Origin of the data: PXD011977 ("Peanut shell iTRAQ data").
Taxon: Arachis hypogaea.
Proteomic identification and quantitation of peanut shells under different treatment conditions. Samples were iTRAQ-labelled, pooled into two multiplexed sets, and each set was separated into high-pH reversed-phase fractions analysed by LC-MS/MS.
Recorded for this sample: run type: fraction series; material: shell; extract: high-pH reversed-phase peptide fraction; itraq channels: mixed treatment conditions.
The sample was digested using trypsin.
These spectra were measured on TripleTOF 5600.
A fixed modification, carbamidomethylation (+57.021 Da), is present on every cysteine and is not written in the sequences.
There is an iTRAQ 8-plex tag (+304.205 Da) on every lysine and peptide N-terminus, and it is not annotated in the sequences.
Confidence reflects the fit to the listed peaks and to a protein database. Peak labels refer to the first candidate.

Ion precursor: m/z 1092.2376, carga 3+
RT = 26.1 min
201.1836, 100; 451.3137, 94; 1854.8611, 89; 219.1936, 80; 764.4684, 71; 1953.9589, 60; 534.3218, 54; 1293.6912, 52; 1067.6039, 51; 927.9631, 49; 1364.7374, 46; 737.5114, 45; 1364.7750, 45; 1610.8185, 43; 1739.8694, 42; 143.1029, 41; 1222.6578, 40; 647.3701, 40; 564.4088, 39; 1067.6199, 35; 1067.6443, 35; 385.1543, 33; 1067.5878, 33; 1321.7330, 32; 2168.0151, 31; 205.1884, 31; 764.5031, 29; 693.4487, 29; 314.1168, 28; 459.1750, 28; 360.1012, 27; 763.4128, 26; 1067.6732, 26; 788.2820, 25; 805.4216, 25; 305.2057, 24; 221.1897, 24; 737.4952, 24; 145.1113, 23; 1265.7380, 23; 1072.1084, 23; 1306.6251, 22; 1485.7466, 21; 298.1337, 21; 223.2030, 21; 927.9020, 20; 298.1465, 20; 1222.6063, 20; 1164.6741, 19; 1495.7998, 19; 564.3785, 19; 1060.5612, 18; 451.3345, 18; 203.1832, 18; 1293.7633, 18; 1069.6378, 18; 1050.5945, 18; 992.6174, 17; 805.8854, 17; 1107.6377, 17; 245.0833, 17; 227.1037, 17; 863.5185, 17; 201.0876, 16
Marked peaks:
451.3137 → y1 +K
564.4088 → y2 +I
693.4487 → y3 +E
764.4684 → y4 +A
1107.6377 → y7 +DEV
1222.6578 → y8 +D
1321.7330 → y9 +V
737.5114 → b1 +K
1067.6199 → b4 +SEN
534.3218 → b4++
1164.6741 → b5 +P
647.3701 → b6++ +E
1364.7750 → b7 +A
1495.7998 → b8 +M
1610.8185 → b9 +D
1739.8694 → b10 +E
927.9631 → b11++ +D
1953.9589 → b12 +V
1050.5945 → b4-NH3
360.1012 → int. DED
459.1750 → int. DEDV
Likeliest peptide: KSENPEAMDEDVVDDEVAEIK
Estimated probability: 99%
Not ruled out: -
Modified residues: only the fixed ones
Monoisotopic mass: 3273.6690 Da
Mass error: +6.7 ppm
Cleavages seen: 16 of 20
Protein's organism: Arachis hypogaea